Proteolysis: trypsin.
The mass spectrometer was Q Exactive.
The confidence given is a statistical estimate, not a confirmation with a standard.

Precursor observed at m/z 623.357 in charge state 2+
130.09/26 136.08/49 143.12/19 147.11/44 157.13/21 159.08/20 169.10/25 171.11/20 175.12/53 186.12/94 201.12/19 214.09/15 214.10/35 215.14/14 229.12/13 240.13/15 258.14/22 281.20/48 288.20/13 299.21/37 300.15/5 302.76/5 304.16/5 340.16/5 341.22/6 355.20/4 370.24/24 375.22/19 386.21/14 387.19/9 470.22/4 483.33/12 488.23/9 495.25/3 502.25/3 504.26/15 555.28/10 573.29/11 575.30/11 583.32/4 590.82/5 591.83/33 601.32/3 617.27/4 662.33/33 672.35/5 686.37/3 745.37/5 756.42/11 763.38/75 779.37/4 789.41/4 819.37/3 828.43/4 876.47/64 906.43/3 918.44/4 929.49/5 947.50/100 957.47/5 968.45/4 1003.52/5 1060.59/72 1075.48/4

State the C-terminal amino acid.
It is lysine (K).

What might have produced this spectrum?
* GKLALTSAEVEK 99%

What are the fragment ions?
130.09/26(y1-17) 136.08/49(?) 143.12/19(?) 147.11/44(y1) 157.13/21(?) 159.08/20(SA internal) 169.10/25(b2-17) 171.11/20(?) 175.12/53(?) 186.12/94(b2) 201.12/19(EV-28 internal) 214.09/15(?) 214.10/35(?) 215.14/14(LT internal) 229.12/13(EV internal) 240.13/15(?) 258.14/22(y2-18) 281.20/48(b3-18) 288.20/13(?) 299.21/37(b3) 300.15/5(AEV internal) 302.76/5(?) 304.16/5(?) 340.16/5(?) 341.22/6(?) 355.20/4(?) 370.24/24(b4) 375.22/19(y3) 386.21/14(?) 387.19/9(SAEV internal) 470.22/4(?) 483.33/12(b5) 488.23/9(?) 495.25/3(?) 502.25/3(?) 504.26/15(y4) 555.28/10(?) 573.29/11(?) 575.30/11(y5) 583.32/4(?) 590.82/5(?) 591.83/33(?) 601.32/3(?) 617.27/4(?) 662.33/33(y6) 672.35/5(?) 686.37/3(?) 745.37/5(y7-18) 756.42/11(?) 763.38/75(y7) 779.37/4(?) 789.41/4(?) 819.37/3(?) 828.43/4(?) 876.47/64(y8) 906.43/3(?) 918.44/4(?) 929.49/5(y9-18) 947.50/100(y9) 957.47/5(?) 968.45/4(?) 1003.52/5(?) 1060.59/72(y10) 1075.48/4(?)